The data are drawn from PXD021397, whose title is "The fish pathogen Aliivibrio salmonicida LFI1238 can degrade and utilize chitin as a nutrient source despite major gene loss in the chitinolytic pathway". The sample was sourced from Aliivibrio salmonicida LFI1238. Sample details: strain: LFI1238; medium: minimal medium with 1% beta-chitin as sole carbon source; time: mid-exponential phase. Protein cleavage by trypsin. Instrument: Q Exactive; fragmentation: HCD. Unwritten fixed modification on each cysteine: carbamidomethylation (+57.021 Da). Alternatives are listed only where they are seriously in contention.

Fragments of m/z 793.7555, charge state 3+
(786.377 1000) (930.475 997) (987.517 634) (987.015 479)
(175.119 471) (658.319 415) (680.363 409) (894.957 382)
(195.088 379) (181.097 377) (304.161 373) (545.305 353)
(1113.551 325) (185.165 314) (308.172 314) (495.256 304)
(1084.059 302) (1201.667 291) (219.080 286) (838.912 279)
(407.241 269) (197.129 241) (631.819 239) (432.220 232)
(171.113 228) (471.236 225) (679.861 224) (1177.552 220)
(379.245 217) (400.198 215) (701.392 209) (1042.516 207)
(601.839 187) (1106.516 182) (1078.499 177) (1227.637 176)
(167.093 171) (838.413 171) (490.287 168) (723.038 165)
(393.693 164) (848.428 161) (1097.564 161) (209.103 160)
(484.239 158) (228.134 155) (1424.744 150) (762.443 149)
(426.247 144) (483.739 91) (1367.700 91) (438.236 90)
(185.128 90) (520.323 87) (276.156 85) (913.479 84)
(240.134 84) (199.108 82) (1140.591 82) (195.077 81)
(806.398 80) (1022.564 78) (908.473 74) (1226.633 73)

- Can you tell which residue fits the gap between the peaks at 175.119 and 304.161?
  A difference of 129.042 is observed; it matches glutamate (E), residue mass 129.043.

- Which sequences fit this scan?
  VIGHLALGNLEYRHPYLEER - very high, 99%

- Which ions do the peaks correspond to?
  175.12 y1; 304.16 y2; 806.40 y6; 631.82 y9 2+; 838.41 y13 2+; 894.96 y14 2+; 930.48 y15 2+; 987.02 y16 2+; 1084.06 y18 2+; 723.04 y18 3+; 1140.59 y19 2+; 407.24 b4; 520.32 b5; 908.47 b16-H2O 2+; 185.17 a2; 379.25 a4; 308.17 internal IGH; 838.91 y13 2+ iso1; 987.52 y16 2+ iso1